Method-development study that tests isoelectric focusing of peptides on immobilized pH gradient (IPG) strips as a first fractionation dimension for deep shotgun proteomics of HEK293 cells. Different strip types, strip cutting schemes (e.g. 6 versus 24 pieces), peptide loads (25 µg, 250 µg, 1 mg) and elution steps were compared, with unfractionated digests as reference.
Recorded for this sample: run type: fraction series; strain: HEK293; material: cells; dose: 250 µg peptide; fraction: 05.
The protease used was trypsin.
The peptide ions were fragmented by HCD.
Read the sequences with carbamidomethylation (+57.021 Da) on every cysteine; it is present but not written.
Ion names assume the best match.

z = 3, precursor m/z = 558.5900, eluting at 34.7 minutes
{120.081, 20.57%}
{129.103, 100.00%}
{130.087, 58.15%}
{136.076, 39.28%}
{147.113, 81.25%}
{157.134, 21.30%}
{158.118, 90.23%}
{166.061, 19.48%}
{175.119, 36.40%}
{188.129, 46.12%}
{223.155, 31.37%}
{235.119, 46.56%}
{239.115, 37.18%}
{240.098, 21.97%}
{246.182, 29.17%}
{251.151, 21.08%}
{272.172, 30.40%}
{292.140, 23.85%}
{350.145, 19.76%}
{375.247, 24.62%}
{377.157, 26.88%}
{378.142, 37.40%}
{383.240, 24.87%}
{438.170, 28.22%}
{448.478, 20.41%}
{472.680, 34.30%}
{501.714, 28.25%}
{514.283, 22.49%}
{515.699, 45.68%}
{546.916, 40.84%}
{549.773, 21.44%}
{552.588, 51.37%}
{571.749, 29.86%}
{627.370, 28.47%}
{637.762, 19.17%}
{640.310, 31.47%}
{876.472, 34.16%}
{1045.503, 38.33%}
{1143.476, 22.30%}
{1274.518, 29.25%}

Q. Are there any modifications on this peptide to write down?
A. No.

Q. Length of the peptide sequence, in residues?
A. The peptide has 14 residues.

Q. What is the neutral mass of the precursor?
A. It is 1672.748 Da, since (m/z − 1.00728) × 3 gives that value.

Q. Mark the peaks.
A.
129.103	y1-H2O
130.087	y1-NH3
147.113	y1
235.119	int(HP)
239.115	int(HT)
240.098	b2-H2O
246.182	y2
377.157	b3-H2O
378.142	b3-NH3
383.240	y3
514.283	y4
515.699	b9-NH3²⁺
552.588	p-H2O³⁺
571.749	b10-H2O²⁺
627.370	y5
637.762	b11-NH3²⁺
640.310	y11²⁺
1045.503	y9
1143.476	b10-NH3
1274.518	b11-NH3

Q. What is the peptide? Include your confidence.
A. QEHPHTDSDLMHVK 90%

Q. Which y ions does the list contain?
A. y1, y2, y3, y4, y5, y9 and y11.

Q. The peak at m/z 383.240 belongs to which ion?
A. The peak at m/z 383.240 is y3: the last 3 residues (HVK), charge 1+.

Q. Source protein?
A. Lymphoid enhancer-binding factor 1 (LEF1, Q9UJU2), residues 270 to 283.

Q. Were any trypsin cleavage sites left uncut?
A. No missed sites.